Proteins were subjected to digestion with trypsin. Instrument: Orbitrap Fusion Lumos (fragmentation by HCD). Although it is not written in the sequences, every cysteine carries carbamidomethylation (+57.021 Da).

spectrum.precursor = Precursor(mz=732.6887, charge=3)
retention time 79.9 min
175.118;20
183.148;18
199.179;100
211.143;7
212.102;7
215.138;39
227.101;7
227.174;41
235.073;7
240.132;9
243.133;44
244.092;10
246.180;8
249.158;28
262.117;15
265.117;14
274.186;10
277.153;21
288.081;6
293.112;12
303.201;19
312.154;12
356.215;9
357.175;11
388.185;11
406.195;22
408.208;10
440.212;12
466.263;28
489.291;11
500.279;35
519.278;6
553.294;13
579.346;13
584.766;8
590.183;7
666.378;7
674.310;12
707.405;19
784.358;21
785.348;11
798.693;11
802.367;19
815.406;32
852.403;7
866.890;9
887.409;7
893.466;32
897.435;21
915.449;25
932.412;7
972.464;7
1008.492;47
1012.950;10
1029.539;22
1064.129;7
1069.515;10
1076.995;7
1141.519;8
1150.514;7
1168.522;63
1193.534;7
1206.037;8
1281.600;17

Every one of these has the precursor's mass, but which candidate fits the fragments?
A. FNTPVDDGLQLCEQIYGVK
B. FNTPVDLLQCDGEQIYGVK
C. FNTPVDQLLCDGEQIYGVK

C fits best.

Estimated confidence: 99%
Fragment ions: 246.18 y2, 262.12 b2, 303.20 y3, 312.15 int(PVD), 357.18 int(DQL), 440.21 int(PVDQ), 466.26 y4, 553.29 int(PVDQL), 579.35 y5, 584.77 y10++, 666.38 int(PVDQLL), 674.31 b6, 707.41 y6, 784.36 b7-H2O, 785.35 b7-NH3, 802.37 b7, 893.47 y8, 897.44 b8-H2O, 915.45 b8, 1008.49 y9, 1150.51 y10-H2O, 1168.52 y10, 1281.60 y11